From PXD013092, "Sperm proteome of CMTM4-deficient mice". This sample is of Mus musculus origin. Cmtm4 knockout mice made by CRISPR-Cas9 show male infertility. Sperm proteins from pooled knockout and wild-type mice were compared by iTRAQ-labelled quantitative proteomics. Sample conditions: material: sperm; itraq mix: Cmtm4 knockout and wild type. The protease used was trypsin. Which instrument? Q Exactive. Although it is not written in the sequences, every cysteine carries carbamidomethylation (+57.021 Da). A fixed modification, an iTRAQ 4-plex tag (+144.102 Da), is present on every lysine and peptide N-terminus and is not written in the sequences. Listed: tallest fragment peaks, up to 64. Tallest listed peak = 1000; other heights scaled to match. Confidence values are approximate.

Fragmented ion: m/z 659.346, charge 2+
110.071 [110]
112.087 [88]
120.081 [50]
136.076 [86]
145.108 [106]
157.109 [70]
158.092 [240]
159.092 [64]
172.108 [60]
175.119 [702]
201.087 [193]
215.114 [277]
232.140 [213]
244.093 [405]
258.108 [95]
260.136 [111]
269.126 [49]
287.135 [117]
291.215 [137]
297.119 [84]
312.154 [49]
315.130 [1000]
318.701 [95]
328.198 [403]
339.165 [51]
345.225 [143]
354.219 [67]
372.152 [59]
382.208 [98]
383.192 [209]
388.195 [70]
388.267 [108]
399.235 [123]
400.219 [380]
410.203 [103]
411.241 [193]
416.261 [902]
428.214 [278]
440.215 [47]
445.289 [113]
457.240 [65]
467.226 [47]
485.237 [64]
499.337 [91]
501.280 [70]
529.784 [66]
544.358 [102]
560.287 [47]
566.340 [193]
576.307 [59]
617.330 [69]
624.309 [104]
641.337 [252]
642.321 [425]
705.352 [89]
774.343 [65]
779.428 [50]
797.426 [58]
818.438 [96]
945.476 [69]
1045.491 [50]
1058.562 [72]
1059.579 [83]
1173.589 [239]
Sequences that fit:
* DLTYDVGPK + a sodium ion in place of a proton (+21.982 Da) (site open)	40%
* something unlisted	60%
Observed mass: 1316.677 Da
Interpreted peaks: 232.140 (a1+), 345.225 (a2+), 291.215 (y1+), 445.289 (y3+), 260.136 (b1+), 388.267 (y2+), 145.108 (tag ion), 544.358 (y4+), 136.076 (imm Y), 1058.562 (y8+), 945.476 (y7+), 529.784 (y8++), 774.343 (b5+)